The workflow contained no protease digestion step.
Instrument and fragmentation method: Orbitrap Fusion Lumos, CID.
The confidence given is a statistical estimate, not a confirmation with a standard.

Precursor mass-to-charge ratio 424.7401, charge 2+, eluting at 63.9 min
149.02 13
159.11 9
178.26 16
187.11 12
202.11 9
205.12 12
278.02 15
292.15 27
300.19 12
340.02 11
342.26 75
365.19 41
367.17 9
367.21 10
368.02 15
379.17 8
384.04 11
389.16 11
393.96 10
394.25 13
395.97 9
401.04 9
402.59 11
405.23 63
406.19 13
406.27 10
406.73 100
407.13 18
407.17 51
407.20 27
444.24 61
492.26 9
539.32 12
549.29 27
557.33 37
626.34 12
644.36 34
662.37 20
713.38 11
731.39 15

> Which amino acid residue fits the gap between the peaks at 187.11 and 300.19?
The peaks are 113.08 apart, matching leucine or isoleucine (L/I) with residue mass 113.08.

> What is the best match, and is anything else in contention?
#1 SVLGSLSSV: near certain

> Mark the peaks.
a2 (159.11); b2 (187.11); y2 (205.12); y3 (292.15); b3 (300.19); y4 (405.23); b5 (444.24); y5 (492.26); b6-H2O (539.32); y6 (549.29); b6 (557.33); b7-H2O (626.34); b7 (644.36); y7 (662.37); b8-H2O (713.38); b8 (731.39)

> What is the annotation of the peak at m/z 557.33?
Ion: b6. m/z: 557.33. Corresponds to the first 6 residues (SVLGSL), charge 1+.